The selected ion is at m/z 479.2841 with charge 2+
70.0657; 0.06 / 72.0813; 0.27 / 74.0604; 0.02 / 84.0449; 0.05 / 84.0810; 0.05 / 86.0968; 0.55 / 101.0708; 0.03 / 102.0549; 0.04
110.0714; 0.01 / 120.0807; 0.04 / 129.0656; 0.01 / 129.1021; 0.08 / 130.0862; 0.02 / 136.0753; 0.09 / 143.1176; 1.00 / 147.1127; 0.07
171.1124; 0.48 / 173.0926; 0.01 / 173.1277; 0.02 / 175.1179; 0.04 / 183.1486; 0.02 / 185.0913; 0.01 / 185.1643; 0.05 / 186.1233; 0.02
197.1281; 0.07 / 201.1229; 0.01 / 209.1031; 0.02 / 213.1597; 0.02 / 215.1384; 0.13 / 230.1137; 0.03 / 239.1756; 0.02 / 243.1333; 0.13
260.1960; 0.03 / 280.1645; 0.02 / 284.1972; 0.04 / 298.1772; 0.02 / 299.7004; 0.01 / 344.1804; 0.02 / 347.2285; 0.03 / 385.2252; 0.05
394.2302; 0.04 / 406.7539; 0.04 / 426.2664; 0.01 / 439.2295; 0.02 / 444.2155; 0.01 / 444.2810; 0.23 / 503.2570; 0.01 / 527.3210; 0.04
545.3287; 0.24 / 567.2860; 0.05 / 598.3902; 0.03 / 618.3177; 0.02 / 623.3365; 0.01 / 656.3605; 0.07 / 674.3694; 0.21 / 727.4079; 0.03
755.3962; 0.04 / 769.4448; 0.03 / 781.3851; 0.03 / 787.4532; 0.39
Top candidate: AVLETPSIK
How sure: 0.99
Modified residues: none | Precursor mass error: -0.6 ppm | Share of listed intensity explained: 86% | Bonds covered: 7 of 8 | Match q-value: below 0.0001 | Neutral mass: 956.554 Da
Fragment annotation: 143.1176 (a2) | 86.0968 (L/I immonium) | 171.1124 (b2) | 787.4532 (y7) | 72.0813 (V immonium) | 545.3287 (y5) | 444.2810 (y4) | 674.3694 (y6) | 243.1333 (int(LE)) | 215.1384 (int(LE-28)) | 129.1021 (y1-18) | 147.1127 (y1) | 656.3605 (y6-18) | 70.0657 (P immonium) | 385.2252 (y7-18^2) | 84.0810 (K-17 immonium) | 84.0449 (E-18 immonium) | 185.1643 (int(VL-28)) | 394.2302 (y7^2) | 102.0549 (E immonium) | 527.3210 (y5-18) | 284.1972 (b3) | 260.1960 (y2) | 769.4448 (y7-18) | 347.2285 (y3) | 280.1645 (int(PSI-18)) | 344.1804 (int(LET)) | 130.0862 (y1-17) | 173.1277 (int(SI-28)) | 74.0604 (T immonium) | 298.1772 (int(PSI)) | 213.1597 (int(VL)) | 426.2664 (y4-18) | 201.1229 (int(SI)) | 185.0913 (int(PS))

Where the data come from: The sample was sourced from Nasonia vitripennis. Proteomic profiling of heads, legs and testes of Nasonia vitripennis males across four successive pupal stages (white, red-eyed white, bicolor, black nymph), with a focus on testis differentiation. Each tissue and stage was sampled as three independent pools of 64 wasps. Proteolysis was carried out with trypsin. Which instrument? Q Exactive HF.